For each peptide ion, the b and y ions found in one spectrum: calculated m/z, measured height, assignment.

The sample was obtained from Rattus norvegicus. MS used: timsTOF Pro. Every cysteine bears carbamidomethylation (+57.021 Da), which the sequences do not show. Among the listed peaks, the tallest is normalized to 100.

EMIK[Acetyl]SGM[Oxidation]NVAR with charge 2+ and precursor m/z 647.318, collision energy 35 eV
246.156   23 <y2>
261.090   20 <b2>
345.224   18 <y3>
374.174   16 <b3>
459.267   12 <y4>
544.280   37 <b4>
606.303   13 <y5>
631.312   6 <b5>
663.324   33 <y6>
688.333   12 <b6>
750.356   100 <y7>
835.369   12 <b7>
920.462   27 <y8>
949.412   8 <b8>
1033.546   22 <y9>
1048.480   9 <b9>

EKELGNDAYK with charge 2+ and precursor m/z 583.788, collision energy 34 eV
310.176   44 <y2>
381.213   43 <y3>
387.187   26 <b3>
610.283   10 <y5>
667.305   100 <y6>
671.336   4 <b6>
780.389   80 <y7>
786.363   46 <b7>
857.400   61 <b8>
909.431   31 <y8>

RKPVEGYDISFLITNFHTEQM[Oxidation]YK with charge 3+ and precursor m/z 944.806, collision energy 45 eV
310.176   26 <y2>
476.713   40 <y7^2>
481.325   28 <b4>
529.785   48 <b9^2>
585.270   26 <y4>
646.835   43 <b11^2>
657.793   66 <y10^2>
703.377   29 <b12^2>
759.919   41 <b13^2>
810.443   40 <b14^2>
815.360   30 <y6>
867.465   26 <b15^2>
940.999   41 <b16^2>
944.469   25 <y15^2>
945.479   100 <b8>
952.419   38 <y7>
1058.563   22 <b9>
1060.052   29 <b18^2>
1124.573   39 <b19^2>
1213.531   33 <y9>
1427.662   21 <y11>

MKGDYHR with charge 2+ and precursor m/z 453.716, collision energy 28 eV
260.143   14 <b2>
317.164   24 <b3>
432.191   21 <b4>
475.241   36 <y3>
590.268   17 <y4>
595.254   20 <b5>
647.290   100 <y5>
775.385   26 <y6>